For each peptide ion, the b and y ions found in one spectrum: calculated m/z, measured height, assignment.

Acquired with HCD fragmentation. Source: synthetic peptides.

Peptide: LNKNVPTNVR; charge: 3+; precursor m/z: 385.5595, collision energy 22
[175.119, 3] [y1];[228.134, 6] [b2];[235.640, 1] [b4²⁺];[274.187, 4] [y2];[285.174, 8] [b5²⁺];
[293.669, 87] [y5²⁺];[333.700, 3] [b6²⁺];[343.203, 2] [y6²⁺];[356.229, 5] [b3];[384.224, 1] [b7²⁺];
[388.230, 22] [y3];[464.272, 15] [y8²⁺];[470.272, 24] [b4];[489.278, 39] [y4];[521.294, 41] [y9²⁺];
[569.341, 32] [b5];[586.331, 100] [y5];[685.399, 4] [y6];[799.442, 9] [y7]

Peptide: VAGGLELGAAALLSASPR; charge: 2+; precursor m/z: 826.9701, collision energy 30
[171.113, 6] [b2];[175.119, 1] [y1];[228.134, 6] [b3];[272.172, 7] [y2];[285.156, 8] [b4];
[359.204, 8] [y3];[398.240, 6] [b5];[430.241, 5] [y4];[517.273, 17] [y5];[527.282, 11] [b6];
[630.357, 14] [y6];[640.366, 5] [b7];[697.388, 2] [b8];[743.441, 15] [y7];[768.425, 3] [b9];
[814.478, 26] [y8];[839.462, 3] [b10];[885.515, 32] [y9];[910.499, 2] [b11];[956.552, 22] [y10];
[1013.574, 100] [y11];[1023.583, 1] [b12];[1126.658, 48] [y12];[1255.700, 33] [y13];[1368.785, 4] [y14];
[1425.806, 2] [y15];[1482.828, 3] [y16]

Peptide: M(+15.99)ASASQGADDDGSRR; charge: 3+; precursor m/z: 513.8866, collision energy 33
[175.119, 8] [y1];[219.080, 26] [b2];[238.140, 19] [y4²⁺];[295.654, 14] [y5²⁺];[306.112, 4] [b3];
[353.167, 17] [y6²⁺];[410.681, 3] [y7²⁺];[446.199, 4] [y8²⁺];[474.710, 33] [y9²⁺];[475.274, 10] [y4];
[538.739, 9] [y10²⁺];[582.255, 43] [y11²⁺];[590.300, 6] [y5];[617.774, 44] [y12²⁺];[661.290, 100] [y13²⁺];
[696.809, 33] [y14²⁺];[705.327, 4] [y6]

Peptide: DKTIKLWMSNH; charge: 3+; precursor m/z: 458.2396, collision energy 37
[156.077, 100] [y1];[173.092, 1] [b3²⁺];[244.129, 9] [b2];[270.120, 12] [y2];[345.177, 7] [b3];
[357.152, 22] [y3];[458.229, 7] [y7²⁺];[488.192, 22] [y4];[565.295, 2] [y9²⁺];[586.356, 1] [b5];
[674.271, 16] [y5];[787.356, 8] [y6];[915.451, 4] [y7]

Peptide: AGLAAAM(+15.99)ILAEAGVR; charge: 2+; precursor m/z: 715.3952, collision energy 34
[129.066, 2] [b2];[175.119, 19] [y1];[242.150, 100] [b3];[274.187, 3] [y2];[313.187, 55] [b4];
[331.209, 17] [y3];[384.224, 33] [b5];[402.246, 39] [y4];[455.261, 15] [b6];[488.268, 6] [y9²⁺];
[523.787, 2] [y10²⁺];[531.289, 27] [y5];[594.824, 1] [y12²⁺];[602.326, 74] [y6];[715.410, 94] [y7];
[828.494, 54] [y8];[975.529, 30] [y9];[1046.566, 36] [y10];[1117.603, 29] [y11];[1188.641, 9] [y12]

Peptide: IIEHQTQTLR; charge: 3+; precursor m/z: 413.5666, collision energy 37
[175.119, 89] [y1];[227.175, 5] [b2];[288.203, 23] [y2];[389.251, 35] [y3];[425.725, 8] [b7²⁺];
[442.241, 31] [y7²⁺];[517.309, 26] [y4];[618.357, 86] [y5];[746.416, 100] [y6];[883.474, 18] [y7];
[1012.517, 3] [y8]

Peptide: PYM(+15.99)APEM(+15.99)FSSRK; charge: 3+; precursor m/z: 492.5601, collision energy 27
[147.113, 11] [y1];[239.143, 7] [y4²⁺];[261.123, 36] [b2];[303.214, 2] [y2];[312.677, 18] [y5²⁺];
[386.195, 37] [y6²⁺];[390.246, 21] [y3];[408.159, 34] [b3];[450.716, 2] [y7²⁺];[477.278, 87] [y4];
[479.196, 73] [b4];[499.242, 67] [y8²⁺];[534.761, 50] [y9²⁺];[608.278, 80] [y10²⁺];[624.346, 100] [y5];
[665.284, 1] [b11²⁺];[689.810, 68] [y11²⁺];[705.291, 57] [b6];[771.382, 20] [y6];[852.327, 16] [b7];
[900.424, 3] [y7];[997.477, 18] [y8];[1068.514, 7] [y9]

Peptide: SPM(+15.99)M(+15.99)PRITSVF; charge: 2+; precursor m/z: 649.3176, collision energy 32
[166.086, 100] [y1];[185.092, 19] [b2];[265.155, 29] [y2];[332.127, 15] [b3];[352.187, 2] [y3];
[366.662, 9] [b6²⁺];[423.204, 7] [b7²⁺];[453.234, 4] [y4];[473.728, 42] [b8²⁺];[479.163, 23] [b4];
[517.244, 48] [b9²⁺];[557.275, 2] [y9²⁺];[566.318, 3] [y5];[566.778, 14] [b10²⁺];[605.802, 41] [y10²⁺];
[722.420, 4] [y6];[732.317, 4] [b6];[819.472, 96] [y7];[845.401, 7] [b7];[946.448, 17] [b8];
[966.508, 33] [y8];[1033.480, 47] [b9];[1113.543, 14] [y9];[1132.549, 17] [b10]

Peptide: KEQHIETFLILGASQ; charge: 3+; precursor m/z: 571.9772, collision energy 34
[147.076, 29] [y1];[234.108, 8] [y2];[258.145, 2] [b2];[383.198, 3] [b6²⁺];[386.203, 3] [b3];
[433.722, 6] [b7²⁺];[475.251, 4] [y5];[507.256, 37] [b8²⁺];[523.262, 8] [b4];[563.798, 100] [b9²⁺];
[620.340, 59] [b10²⁺];[636.346, 6] [b5];[676.882, 6] [b11²⁺];[705.393, 11] [b12²⁺];[740.912, 2] [b13²⁺];
[765.389, 4] [b6];[866.437, 4] [b7];[1013.505, 10] [b8];[1126.589, 25] [b9];[1239.673, 8] [b10]

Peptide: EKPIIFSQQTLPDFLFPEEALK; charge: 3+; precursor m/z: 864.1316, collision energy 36
[147.113, 7] [y1];[258.145, 8] [b2];[260.197, 5] [y2];[331.234, 10] [y3];[343.690, 2] [y6²⁺];
[355.198, 2] [b3];[460.277, 13] [y4];[468.282, 5] [b4];[581.366, 8] [b5];[586.819, 1] [b10²⁺];
[589.319, 4] [y5];[653.340, 2] [y11²⁺];[686.372, 100] [y6];[728.434, 4] [b6];[833.440, 40] [y7];
[943.525, 4] [b8];[946.524, 11] [y8];[1071.583, 3] [b9];[1093.593, 10] [y9];[1172.631, 4] [b10];
[1208.620, 5] [y10];[1285.715, 2] [b11];[1305.672, 25] [y11];[1418.757, 1] [y12]